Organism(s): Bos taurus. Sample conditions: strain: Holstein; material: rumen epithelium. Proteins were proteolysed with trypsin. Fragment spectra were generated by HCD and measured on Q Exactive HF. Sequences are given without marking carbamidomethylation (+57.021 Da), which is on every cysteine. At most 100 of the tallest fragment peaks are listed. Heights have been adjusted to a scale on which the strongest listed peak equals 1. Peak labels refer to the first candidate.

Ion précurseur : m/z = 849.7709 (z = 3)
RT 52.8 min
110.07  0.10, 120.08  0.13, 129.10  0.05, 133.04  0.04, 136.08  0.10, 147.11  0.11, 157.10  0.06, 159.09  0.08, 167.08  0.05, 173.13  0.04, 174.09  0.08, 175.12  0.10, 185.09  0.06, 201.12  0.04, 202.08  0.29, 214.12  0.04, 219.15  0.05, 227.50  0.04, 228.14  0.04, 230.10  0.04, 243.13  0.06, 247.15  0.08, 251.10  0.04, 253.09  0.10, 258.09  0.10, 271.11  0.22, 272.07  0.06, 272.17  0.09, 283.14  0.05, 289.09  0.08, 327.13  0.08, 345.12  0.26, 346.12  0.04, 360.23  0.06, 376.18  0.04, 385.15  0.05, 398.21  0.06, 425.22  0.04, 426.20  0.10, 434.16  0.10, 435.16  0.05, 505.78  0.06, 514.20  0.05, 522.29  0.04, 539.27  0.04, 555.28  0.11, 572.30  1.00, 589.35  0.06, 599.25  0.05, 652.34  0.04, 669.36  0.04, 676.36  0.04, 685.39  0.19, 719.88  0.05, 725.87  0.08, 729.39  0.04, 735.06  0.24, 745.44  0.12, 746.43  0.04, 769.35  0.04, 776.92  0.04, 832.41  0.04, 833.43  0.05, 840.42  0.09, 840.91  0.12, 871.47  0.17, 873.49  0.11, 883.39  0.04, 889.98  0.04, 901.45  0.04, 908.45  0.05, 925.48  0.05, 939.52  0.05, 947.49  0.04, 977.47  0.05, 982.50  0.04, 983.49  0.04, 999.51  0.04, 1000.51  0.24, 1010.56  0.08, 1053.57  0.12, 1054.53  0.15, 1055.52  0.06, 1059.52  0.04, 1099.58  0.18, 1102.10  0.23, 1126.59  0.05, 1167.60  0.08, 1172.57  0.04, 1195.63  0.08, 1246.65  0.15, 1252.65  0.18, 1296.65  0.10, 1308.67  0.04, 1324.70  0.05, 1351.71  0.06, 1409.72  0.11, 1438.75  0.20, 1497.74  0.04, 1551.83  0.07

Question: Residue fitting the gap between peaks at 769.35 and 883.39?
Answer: The spacing comes out at 114.04. That corresponds to asparagine (N), residue mass 114.04.

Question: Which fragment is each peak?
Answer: 175.12 (y1) | 272.17 (y2) | 589.35 (y5) | 745.44 (y7) | 873.49 (y8) | 1010.56 (y9) | 505.78 (y9++) | 1195.63 (y11) | 1252.65 (y12) | 1351.71 (y13) | 676.36 (y13++) | 1438.75 (y14) | 719.88 (y14++) | 1551.83 (y15) | 889.98 (y17++) | 939.52 (y18++) | 1053.57 (y20++) | 1102.10 (y21++) | 735.06 (y21+++) | 258.09 (b2) | 345.12 (b3) | 769.35 (b7) | 883.39 (b8) | 133.04 (a1) | 230.10 (a2) | 214.12 (internal-VGG) | 425.22 (internal-PPMV) | 539.27 (internal-PPMVN) | 110.07 (immonium H) | 120.08 (immonium F)

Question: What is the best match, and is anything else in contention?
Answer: CPSPPMVNLISVGGQHQGVFGLPR
ID confidence: almost certain, 99%